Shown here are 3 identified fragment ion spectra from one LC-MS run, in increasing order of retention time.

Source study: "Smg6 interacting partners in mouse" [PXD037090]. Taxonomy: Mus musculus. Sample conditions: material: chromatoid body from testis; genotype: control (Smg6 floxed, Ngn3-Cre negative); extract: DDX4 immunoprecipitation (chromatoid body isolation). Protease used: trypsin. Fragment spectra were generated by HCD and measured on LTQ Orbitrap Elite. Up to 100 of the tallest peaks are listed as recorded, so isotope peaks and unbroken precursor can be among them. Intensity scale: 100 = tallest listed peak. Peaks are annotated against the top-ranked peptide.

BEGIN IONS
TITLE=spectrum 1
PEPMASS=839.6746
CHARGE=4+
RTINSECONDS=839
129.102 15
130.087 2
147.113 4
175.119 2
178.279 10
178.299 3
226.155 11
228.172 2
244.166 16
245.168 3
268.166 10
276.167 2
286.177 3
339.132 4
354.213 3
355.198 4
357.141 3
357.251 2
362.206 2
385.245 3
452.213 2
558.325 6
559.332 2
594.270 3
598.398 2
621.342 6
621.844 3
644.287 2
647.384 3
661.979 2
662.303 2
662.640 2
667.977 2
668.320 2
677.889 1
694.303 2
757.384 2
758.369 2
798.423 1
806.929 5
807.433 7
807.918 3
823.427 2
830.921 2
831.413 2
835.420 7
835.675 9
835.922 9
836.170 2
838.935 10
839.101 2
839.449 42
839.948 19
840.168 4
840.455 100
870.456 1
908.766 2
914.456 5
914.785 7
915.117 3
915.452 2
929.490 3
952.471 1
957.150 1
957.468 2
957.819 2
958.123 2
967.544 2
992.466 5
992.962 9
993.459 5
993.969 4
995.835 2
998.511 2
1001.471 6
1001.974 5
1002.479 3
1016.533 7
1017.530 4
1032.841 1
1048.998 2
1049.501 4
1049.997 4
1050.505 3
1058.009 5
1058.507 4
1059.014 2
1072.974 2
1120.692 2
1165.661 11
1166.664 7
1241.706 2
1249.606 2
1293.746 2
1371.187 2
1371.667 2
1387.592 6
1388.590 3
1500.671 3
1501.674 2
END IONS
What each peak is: 147.113 y1 +K, 244.166 y2 +P, 598.398 y5 +IIQ, 929.490 y8 +SED, 1016.533 y9 +S, 621.342 y11++ +PK, 677.889 y12++ +I, 1371.187 y24++, 914.456 y24+++, 957.150 y25+++ +K, 998.511 b10, 1001.471 b18++, 667.977 b18+++, 1058.009 b19++ +I, 129.102 y1-H2O, 130.087 y1-NH3, 226.155 y2-H2O, 354.213 y3-H2O, 355.198 y3-NH3, 357.141 b4-NH3, 992.466 b18-H2O++, 992.962 b18-NH3++, 1048.998 b19-H2O++, 1049.501 b19-NH3++, 835.420 p-NH3++++, 644.287 PKSSED internal, 245.168 y2 iso1, 621.844 y11++ iso1, 835.675 p-NH3++++ iso1, 835.922 p-NH3++++ iso2, 836.170 p-NH3++++ iso3, 914.785 y24+++ iso1, 915.117 y24+++ iso2, 915.452 y24+++ iso3, 993.459 b18-NH3++ iso1, 993.969 b18-NH3++ iso2, 1001.974 b18++ iso1, 1002.479 b18++ iso2, 1017.530 y9 iso1, 1049.997 b19-NH3++ iso1, 1050.505 b19-NH3++ iso2, 1058.507 b19++ iso1, 1059.014 b19++ iso2
Proposed sequence: QGSTLKPATNSTHYREDDIPKSSEDIIQPK
Match confidence: 0.90
Could also be: none
Calculated mass: 3354.6692 Da; Protein match: Thioredoxin domain-containing protein 2 (Txndc2, Q6P902)
Looks chimeric with: ATLVKPTPVNVPVSQK, charge 2, m/z 839.50; its peaks: 286.177 b3, 362.206 y3, 385.245 b4, 558.325 y5, 1165.661 y11

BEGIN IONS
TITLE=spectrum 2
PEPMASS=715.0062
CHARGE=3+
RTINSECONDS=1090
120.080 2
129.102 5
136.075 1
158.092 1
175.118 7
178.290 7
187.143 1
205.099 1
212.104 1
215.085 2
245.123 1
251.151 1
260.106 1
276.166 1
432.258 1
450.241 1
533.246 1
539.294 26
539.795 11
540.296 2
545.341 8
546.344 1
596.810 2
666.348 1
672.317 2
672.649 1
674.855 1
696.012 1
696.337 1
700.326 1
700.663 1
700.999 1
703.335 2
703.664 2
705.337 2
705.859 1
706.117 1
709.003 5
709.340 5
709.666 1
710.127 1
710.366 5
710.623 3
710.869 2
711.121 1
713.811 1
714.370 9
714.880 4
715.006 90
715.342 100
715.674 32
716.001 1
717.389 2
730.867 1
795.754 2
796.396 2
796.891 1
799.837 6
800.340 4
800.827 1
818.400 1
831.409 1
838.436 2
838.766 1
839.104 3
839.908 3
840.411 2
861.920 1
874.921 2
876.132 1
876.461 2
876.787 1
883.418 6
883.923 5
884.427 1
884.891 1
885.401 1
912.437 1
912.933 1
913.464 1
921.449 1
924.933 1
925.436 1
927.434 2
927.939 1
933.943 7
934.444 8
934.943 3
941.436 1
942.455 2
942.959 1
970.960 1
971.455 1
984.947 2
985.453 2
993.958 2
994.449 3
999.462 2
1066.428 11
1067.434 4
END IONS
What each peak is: 175.118 y1 +R, 432.258 y4 +GLS, 545.341 y5 +I, 717.389 y7 +GD, 539.294 y10++ +FGR, 596.810 y11++ +D, 674.855 y12++ +R, 942.455 y17++, 672.317 y18+++ +M, 260.106 b3 +GAM, 1066.428 b10, 799.837 b15++, 884.891 b17++ +IG, 941.436 b18++ +L, 984.947 b19++ +S, 158.092 y1-NH3, 245.123 y2-NH3, 666.348 y12-NH3++, 730.867 y13-NH3++, 839.908 y15-NH3++, 883.418 y16-NH3++, 933.943 y17-NH3++, 999.462 y18-NH3++, 709.003 p-H2O+++, 715.006 p+++, 205.099 FG internal, 120.080 F immonium, 539.795 y10++ iso1, 540.296 y10++ iso2, 546.344 y5 iso1, 672.649 y18+++ iso1, 709.340 p-H2O+++ iso1, 715.342 p+++ iso1, 715.674 p+++ iso2, 800.340 b15++ iso1, 840.411 y15-NH3++ iso1, 883.923 y16-NH3++ iso1, 884.427 y16-NH3++ iso2, 934.444 y17-NH3++ iso1, 934.943 y17-NH3++ iso2, 942.959 y17++ iso1, 985.453 b19++ iso1, 1067.434 b10 iso1
Proposed sequence: GAMTSSMERDFGRGDIGLSR
Match confidence: 0.99
Could also be: none
Calculated mass: 2141.9946 Da; Protein match: Myelin expression factor 2 (Myef2, Q8C854)

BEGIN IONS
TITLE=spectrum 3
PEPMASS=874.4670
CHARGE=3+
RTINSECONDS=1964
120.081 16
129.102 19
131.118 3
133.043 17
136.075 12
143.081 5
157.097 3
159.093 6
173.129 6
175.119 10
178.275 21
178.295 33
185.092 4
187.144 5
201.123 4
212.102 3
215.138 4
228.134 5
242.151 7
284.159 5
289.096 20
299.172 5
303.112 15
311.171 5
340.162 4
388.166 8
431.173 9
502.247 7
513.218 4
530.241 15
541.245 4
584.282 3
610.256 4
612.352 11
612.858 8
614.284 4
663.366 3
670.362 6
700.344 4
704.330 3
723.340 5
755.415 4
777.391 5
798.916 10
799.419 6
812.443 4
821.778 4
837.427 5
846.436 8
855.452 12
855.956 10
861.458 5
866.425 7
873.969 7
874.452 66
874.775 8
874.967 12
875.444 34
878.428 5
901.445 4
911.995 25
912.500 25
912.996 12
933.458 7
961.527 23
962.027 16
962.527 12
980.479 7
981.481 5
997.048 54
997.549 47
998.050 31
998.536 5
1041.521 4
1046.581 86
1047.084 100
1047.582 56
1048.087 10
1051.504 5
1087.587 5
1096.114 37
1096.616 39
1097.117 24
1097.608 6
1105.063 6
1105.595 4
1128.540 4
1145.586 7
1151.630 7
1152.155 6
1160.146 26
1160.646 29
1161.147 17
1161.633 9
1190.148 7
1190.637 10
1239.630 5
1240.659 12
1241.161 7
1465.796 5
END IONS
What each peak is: 175.119 y1 +R, 755.415 y6, 812.443 y7 +G, 612.352 y11++, 798.916 y14++ +EED, 855.452 y15++ +L, 911.995 y16++ +L, 961.527 y17++ +V, 997.048 y18++ +A, 1046.581 y19++ +V, 1096.114 y20++ +V, 1160.146 y21++ +Q, 143.081 b2 +AA, 303.112 b3 +C[+57.0215], 431.173 b4 +Q, 530.241 b5 +V, 700.344 b7 +VA, 1151.630 y21-NH3++, 513.218 b5-NH3, 502.247 a5, 157.097 PS-CO internal, 185.092 PS internal, 228.134 QV internal, 289.096 C[+57.0215]Q internal, 388.166 C[+57.0215]QV internal, 133.043 C(cam) immonium, 159.093 W immonium, 612.858 y11++ iso1, 799.419 y14++ iso1, 855.956 y15++ iso1, 912.500 y16++ iso1, 912.996 y16++ iso2, 962.027 y17++ iso1, 962.527 y17++ iso2, 997.549 y18++ iso1, 998.050 y18++ iso2, 1047.084 y19++ iso1, 1047.582 y19++ iso2, 1048.087 y19++ iso3, 1096.616 y20++ iso1, 1097.117 y20++ iso2, 1160.646 y21++ iso1, 1161.147 y21++ iso2
Proposed sequence: AAC[+57.0215]QVVAVLLEEDRLAAGPSWIPR
Match confidence: 0.99
Could also be: none
Calculated mass: 2620.3795 Da; Protein match: Cytoplasmic dynein 2 intermediate chain 1 (Dync2i1, Q8C761)